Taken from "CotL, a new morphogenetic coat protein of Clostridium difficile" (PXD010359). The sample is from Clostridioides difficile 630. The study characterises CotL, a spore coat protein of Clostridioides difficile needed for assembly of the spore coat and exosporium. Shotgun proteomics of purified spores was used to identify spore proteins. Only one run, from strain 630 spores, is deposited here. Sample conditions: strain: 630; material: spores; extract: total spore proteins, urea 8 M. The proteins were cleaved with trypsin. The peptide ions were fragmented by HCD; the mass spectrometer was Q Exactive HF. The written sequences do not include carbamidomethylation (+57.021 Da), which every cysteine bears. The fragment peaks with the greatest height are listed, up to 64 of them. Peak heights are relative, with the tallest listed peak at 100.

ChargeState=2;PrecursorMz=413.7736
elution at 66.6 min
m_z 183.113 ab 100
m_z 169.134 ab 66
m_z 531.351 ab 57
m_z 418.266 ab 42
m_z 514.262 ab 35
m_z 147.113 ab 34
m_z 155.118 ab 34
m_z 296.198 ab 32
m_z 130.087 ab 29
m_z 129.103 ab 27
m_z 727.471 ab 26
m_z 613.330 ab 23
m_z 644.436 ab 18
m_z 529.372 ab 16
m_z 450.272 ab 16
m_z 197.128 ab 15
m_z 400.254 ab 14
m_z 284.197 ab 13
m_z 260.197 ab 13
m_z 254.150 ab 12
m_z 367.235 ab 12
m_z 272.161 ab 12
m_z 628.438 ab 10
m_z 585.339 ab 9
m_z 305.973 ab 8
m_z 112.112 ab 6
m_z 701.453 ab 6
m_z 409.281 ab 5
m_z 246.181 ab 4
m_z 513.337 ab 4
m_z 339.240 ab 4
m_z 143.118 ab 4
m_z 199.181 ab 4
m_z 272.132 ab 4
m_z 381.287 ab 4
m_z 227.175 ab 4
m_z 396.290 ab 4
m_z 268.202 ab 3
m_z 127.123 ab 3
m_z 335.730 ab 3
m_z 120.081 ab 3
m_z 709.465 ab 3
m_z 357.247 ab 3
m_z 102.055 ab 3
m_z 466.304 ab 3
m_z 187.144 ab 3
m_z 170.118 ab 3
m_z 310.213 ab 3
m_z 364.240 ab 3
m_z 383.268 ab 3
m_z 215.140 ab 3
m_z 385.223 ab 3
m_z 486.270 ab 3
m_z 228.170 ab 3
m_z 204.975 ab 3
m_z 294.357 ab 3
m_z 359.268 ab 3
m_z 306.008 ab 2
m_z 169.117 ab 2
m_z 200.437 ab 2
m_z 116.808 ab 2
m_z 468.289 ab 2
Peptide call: [Delta:H(2)C(2)]-VGLIGTIK
Estimated probability: 0.55
Also possible: nothing close
Annotation:
y1-H2O	129.103
y1-NH3	130.087
y1	147.113
a2	155.118
b2	183.113
int TI-CO	187.144
int TI-H2O	197.128
int LI-CO	199.181
int TI	215.140
int LI	227.175
int IGT-H2O	254.150
y2	260.197
a3	268.202
int IGT	272.161
int GLI	284.197
b3	296.198
a4	381.287
y4-H2O	400.254
b4	409.281
y4	418.266
b5	466.304
y5-H2O	513.337
y5	531.351
y6	644.436
y7	701.453